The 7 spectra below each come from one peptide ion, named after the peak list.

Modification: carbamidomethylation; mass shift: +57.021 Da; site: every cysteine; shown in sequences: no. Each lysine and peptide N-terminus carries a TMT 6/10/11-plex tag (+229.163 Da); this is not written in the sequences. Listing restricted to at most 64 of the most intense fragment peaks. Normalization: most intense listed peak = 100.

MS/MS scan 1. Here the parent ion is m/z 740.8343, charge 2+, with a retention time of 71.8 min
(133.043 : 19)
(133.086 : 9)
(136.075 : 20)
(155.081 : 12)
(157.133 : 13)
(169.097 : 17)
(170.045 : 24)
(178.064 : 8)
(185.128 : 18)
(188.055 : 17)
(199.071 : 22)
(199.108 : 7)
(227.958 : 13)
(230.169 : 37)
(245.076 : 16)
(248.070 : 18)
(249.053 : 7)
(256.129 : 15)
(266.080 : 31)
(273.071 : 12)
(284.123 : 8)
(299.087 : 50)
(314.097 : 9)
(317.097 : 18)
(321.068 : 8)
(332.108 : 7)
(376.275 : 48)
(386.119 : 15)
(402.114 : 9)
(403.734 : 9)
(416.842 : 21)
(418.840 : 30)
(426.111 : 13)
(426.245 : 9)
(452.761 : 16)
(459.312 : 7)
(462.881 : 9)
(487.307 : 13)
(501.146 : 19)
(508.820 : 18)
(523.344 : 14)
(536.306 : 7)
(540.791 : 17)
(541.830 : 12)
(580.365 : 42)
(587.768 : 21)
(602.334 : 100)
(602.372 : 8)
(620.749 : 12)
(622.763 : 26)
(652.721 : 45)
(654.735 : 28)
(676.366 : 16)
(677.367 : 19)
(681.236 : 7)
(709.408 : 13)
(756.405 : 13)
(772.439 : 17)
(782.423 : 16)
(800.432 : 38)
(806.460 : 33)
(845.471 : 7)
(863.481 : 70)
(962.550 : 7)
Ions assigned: 133.04 = C(cam) immonium | 230.17 = tag ion | 248.07 = y2-H2O | 266.08 = y2 | 426.11 = y3 | 459.31 = a3 | 487.31 = b3 | 602.33 = b4 | 681.24 = y6 | 772.44 = a6 | 782.42 = b6-H2O | 800.43 = b6
First choice: SGLDPTPASCCS
Assignment confidence: probable
Could also be: n/a

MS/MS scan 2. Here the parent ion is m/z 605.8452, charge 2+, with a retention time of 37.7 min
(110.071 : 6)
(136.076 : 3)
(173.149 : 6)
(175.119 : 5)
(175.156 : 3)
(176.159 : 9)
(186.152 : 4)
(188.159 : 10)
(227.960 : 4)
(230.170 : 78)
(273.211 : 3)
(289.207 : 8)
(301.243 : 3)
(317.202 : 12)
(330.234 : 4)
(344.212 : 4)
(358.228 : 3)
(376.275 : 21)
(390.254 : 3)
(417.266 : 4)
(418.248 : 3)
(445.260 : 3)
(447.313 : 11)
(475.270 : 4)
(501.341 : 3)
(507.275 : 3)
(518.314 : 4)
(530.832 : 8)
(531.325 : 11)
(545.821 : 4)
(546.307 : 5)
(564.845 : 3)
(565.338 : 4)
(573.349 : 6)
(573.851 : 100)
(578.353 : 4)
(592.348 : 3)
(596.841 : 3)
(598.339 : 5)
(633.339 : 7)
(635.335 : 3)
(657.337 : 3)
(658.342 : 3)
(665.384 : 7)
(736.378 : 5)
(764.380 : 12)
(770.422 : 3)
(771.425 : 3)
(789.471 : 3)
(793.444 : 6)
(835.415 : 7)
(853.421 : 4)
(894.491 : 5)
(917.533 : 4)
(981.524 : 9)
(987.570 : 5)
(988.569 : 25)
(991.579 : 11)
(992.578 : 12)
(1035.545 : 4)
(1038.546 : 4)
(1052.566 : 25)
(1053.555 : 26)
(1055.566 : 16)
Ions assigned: 230.17 = tag ion | 289.21 = a1 | 317.20 = b1 | 376.28 = y1 | 390.25 = a2 | 418.25 = b2 | 447.31 = y2 | 475.27 = b3 | 518.31 = a4 | 546.31 = b4 | 578.35 = y3 | 596.84 = precursor-H2O^2 | 633.34 = b5 | 665.38 = y4 | 764.38 = b6 | 793.44 = y6 | 835.42 = b7 | 894.49 = y7
First choice: STGASMAK
Assignment confidence: secure
Could also be: n/a

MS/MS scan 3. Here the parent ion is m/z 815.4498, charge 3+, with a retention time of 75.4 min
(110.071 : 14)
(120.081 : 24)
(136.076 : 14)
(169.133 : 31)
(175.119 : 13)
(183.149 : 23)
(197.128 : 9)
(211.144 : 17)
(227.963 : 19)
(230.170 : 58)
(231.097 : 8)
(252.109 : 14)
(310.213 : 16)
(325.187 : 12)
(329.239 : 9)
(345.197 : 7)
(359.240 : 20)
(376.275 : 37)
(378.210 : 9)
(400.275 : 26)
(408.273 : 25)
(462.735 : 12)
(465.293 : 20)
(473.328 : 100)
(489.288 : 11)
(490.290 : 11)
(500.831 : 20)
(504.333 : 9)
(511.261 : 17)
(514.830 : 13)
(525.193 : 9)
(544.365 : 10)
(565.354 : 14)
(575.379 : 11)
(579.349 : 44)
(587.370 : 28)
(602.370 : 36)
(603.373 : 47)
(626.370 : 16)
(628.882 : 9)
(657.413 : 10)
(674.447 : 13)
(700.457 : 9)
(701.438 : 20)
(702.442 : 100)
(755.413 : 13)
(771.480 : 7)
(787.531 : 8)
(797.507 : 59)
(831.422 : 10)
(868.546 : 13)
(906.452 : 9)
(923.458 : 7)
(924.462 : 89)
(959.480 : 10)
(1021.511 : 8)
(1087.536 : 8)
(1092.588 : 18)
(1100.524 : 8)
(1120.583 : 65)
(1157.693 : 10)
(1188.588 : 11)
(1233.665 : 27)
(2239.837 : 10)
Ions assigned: 175.12 = y1 | 230.17 = tag ion | 359.24 = y3 | 408.27 = b3^2 | 465.29 = b4^2 | 514.83 = b5^2 | 579.35 = b6^2 | 628.88 = b7^2 | 831.42 = y7 | 959.48 = y8 | 1087.54 = y9 | 1157.69 = b6 | 1188.59 = y10
First choice: KLDNVEVTQQEVEDALR
Assignment confidence: probable
Could also be: n/a

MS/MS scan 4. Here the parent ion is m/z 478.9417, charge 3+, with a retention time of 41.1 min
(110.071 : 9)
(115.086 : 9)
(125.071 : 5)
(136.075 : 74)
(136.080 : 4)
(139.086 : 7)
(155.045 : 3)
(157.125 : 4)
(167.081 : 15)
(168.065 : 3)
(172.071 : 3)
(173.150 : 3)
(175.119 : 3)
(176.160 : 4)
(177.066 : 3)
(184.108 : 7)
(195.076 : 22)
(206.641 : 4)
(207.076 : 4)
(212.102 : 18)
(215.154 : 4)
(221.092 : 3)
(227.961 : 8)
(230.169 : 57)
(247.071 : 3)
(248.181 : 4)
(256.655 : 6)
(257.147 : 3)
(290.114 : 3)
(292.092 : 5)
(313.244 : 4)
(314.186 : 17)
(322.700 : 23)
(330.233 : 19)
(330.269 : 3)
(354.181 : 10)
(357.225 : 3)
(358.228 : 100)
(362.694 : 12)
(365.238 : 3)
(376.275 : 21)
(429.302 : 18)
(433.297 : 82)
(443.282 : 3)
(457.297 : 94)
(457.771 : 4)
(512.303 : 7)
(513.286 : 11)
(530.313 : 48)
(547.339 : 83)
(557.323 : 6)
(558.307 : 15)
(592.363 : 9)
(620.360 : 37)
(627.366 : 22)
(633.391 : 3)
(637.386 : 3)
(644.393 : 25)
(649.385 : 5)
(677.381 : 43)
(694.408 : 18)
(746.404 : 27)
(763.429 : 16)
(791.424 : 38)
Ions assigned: 136.08 = Y immonium | 172.07 = GN internal | 184.11 = NP-CO internal | 212.10 = NP internal | 221.09 = YG internal | 230.17 = tag ion | 314.19 = y4-NH3^2 | 322.70 = y4^2 | 330.23 = a1 | 358.23 = b1 | 376.28 = y1 | 429.30 = a2 | 433.30 = y2 | 457.30 = b2 | 530.31 = y3-NH3 | 547.34 = y3 | 592.36 = a3 | 620.36 = b3 | 627.37 = y4-NH3 | 644.39 = y4 | 649.39 = a4 | 677.38 = b4 | 763.43 = a5 | 791.42 = b5
First choice: QVYGNPNGK
Assignment confidence: secure
Could also be: n/a

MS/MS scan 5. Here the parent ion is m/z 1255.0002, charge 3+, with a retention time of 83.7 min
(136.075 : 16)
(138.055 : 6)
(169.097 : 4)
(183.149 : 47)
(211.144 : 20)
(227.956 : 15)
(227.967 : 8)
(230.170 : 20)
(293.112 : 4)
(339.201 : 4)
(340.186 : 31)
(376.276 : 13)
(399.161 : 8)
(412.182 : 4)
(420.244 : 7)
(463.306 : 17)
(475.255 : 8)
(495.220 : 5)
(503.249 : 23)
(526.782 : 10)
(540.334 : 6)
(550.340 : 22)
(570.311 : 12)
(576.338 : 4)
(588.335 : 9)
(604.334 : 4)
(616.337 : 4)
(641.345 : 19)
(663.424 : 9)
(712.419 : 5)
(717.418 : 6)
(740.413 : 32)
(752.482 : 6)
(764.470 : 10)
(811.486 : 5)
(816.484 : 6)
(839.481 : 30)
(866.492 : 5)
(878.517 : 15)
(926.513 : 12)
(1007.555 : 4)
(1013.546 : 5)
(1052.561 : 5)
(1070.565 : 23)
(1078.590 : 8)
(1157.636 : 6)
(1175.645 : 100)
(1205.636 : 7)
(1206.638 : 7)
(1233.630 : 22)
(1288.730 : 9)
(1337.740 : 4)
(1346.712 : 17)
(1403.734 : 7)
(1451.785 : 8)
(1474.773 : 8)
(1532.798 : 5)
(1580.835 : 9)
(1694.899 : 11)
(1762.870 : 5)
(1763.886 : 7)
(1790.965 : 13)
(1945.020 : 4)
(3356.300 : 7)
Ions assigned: 136.08 = Y immonium | 169.10 = PA internal | 183.15 = PI-CO internal | 211.14 = PI internal | 230.17 = tag ion | 293.11 = EY internal | 340.19 = PIE internal | 376.28 = y1 | 412.18 = PAEN internal | 463.31 = y2 | 503.25 = PIEY internal | 550.34 = y3 | 570.31 = b4 | 616.34 = PIEYL internal | 641.35 = b5 | 663.42 = y4 | 712.42 = a6 | 740.41 = b6 | 764.47 = y5 | 811.49 = a7 | 839.48 = b7 | 878.52 = y6 | 926.51 = b8 | 1007.56 = y7 | 1013.55 = b9 | 1052.56 = b10-H2O | 1070.57 = b10 | 1078.59 = y8 | 1157.64 = y9-H2O | 1175.65 = y9 | 1205.64 = a11 | 1206.64 = a11 isotope | 1233.63 = b11 | 1288.73 = y10 | 1346.71 = b12 | 1403.73 = b13 | 1451.79 = y11 | 1474.77 = b14 | 1580.84 = y12 | 1762.87 = b18 | 1763.89 = b18 isotope | 1790.97 = y14
First choice: GPGEAVVSSGYIGAGSGSPIPIEYLPAENTLSSK
Assignment confidence: secure
Could also be: n/a

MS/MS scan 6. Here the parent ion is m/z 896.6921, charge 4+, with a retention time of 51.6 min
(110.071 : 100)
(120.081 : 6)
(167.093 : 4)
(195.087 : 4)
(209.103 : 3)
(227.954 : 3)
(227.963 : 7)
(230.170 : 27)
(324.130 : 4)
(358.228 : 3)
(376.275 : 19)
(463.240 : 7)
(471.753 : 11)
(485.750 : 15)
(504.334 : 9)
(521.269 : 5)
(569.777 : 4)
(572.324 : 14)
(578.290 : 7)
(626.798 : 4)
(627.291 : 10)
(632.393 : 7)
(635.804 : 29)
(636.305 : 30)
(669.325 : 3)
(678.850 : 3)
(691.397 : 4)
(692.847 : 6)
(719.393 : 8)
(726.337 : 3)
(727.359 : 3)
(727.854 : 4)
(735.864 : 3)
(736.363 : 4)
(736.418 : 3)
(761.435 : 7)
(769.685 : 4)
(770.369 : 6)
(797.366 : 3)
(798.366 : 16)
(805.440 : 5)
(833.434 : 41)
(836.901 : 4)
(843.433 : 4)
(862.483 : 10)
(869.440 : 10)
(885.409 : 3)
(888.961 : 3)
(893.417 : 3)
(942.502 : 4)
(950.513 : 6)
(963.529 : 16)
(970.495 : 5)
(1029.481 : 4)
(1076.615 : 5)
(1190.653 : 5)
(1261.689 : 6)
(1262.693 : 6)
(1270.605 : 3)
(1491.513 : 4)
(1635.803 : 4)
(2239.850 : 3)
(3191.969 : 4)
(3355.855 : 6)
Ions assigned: 110.07 = H immonium | 120.08 = F immonium | 167.09 = GH-CO internal | 195.09 = GH internal | 209.10 = HA internal | 230.17 = tag ion | 324.13 = GHE internal | 376.28 = y1 | 485.75 = b6^2 | 504.33 = y2 | 521.27 = b7^2 | 569.78 = b8-NH3^2 | 572.32 = b3 | 578.29 = b8^2 | 626.80 = b9-H2O^2 | 627.29 = b9-NH3^2 | 632.39 = y3 | 635.80 = b9^2 | 636.31 = b9^2 isotope | 691.40 = a4 | 719.39 = b4 | 735.86 = b11^2 | 736.36 = b11^2 isotope | 761.44 = y4 | 770.37 = b12-H2O^2 | 805.44 = a5 | 833.43 = b5 | 862.48 = y5 | 893.42 = b14^2 | 942.50 = a6 | 963.53 = y6 | 970.50 = b6 | 1076.62 = y7 | 1190.65 = y8 | 1261.69 = y9 | 1262.69 = y9 isotope | 1270.61 = b9
First choice: VNEFNHANDISSNNVDGHEANITTEQQK
Assignment confidence: secure
Could also be: n/a

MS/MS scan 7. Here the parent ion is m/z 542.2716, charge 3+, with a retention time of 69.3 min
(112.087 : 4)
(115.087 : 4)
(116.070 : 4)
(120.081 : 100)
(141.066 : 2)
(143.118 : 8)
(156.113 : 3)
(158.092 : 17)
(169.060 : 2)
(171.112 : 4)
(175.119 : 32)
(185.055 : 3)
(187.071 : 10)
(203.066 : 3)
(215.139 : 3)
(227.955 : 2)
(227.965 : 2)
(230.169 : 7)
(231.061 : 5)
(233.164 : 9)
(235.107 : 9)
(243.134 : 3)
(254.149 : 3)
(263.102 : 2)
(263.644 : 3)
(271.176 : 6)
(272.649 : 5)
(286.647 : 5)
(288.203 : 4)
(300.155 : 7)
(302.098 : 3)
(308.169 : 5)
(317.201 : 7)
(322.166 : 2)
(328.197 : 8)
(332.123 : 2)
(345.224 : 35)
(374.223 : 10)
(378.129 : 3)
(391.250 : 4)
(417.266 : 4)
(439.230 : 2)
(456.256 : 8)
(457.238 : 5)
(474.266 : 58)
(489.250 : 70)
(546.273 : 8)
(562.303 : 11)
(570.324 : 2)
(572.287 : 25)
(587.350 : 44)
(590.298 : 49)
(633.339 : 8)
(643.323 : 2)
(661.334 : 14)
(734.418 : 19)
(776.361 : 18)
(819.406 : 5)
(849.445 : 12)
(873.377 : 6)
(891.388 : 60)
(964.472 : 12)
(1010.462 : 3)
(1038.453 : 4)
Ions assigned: 112.09 = R-NH3 immonium | 120.08 = F immonium | 143.12 = GL-CO internal | 158.09 = y1-NH3 | 171.11 = GL internal | 175.12 = y1 | 187.07 = AD internal | 203.07 = DD-CO internal | 215.14 = IE-CO internal | 230.17 = tag ion | 231.06 = DD internal | 235.11 = DF-CO internal | 243.13 = IE internal | 263.10 = DF internal | 271.18 = y2-NH3 | 288.20 = y2 | 300.16 = IEG internal | 302.10 = ADD internal | 317.20 = b1 | 328.20 = y3-NH3 | 345.22 = y3 | 374.22 = b2 | 378.13 = DDF internal | 456.26 = y4-H2O | 457.24 = y4-NH3 | 474.27 = y4 | 489.25 = b3 | 562.30 = a4 | 570.32 = y5-NH3 | 572.29 = b4-H2O | 587.35 = y5 | 590.30 = b4 | 633.34 = a5 | 643.32 = b5-H2O | 661.33 = b5 | 734.42 = y6 | 776.36 = b6 | 849.45 = y7 | 873.38 = b7-H2O | 891.39 = b7 | 964.47 = y8 | 1010.46 = a8 | 1038.45 = b8
First choice: SGDTADDFIEGLR
Assignment confidence: secure
Could also be: n/a

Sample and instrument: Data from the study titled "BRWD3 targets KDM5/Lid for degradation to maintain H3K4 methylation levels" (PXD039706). The sample derives from Drosophila melanogaster. Sample details: material: embryos; time: 18-24 h after egg laying; extract: anti-HA immunoprecipitation; mixed conditions: BRWD3-HA IP and Oregon-R control IP, 3 replicates each. The digesting enzyme was trypsin. Acquisition: HCD on Orbitrap Fusion.